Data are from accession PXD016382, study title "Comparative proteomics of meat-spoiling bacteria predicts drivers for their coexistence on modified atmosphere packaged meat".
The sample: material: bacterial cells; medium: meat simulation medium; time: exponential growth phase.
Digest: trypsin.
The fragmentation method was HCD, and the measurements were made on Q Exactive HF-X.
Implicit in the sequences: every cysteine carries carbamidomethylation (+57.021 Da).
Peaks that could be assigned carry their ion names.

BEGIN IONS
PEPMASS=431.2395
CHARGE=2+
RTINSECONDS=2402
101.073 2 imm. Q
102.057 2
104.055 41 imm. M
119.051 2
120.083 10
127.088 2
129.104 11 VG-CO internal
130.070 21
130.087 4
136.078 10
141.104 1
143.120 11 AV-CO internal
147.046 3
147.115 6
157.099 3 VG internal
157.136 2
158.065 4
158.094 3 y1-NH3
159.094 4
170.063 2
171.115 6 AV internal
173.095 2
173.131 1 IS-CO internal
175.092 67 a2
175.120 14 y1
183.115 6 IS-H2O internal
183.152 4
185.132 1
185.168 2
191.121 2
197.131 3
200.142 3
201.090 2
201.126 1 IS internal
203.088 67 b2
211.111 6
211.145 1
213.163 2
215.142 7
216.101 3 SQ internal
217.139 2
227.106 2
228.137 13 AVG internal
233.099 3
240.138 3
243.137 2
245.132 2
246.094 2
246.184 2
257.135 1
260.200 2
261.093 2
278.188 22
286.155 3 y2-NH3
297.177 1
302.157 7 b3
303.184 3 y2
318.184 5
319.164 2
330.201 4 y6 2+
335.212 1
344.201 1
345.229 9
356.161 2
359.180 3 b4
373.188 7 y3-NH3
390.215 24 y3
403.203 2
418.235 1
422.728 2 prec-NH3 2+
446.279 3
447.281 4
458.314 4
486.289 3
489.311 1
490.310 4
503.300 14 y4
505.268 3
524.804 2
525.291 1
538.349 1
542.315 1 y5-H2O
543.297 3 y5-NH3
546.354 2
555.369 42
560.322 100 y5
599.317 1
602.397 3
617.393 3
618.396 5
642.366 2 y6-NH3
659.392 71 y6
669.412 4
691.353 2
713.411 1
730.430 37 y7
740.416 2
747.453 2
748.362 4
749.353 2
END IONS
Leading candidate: MAVGISQR, very high
Modifications: none
Error: +12.3 ppm
Bond coverage: 7 of 7
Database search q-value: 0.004
Protein: Arginine deiminase (arcA, A0AAW8RAT9)
Location: 230-237
Peptide ends: one end was not made by the enzyme
Order taken from the database: none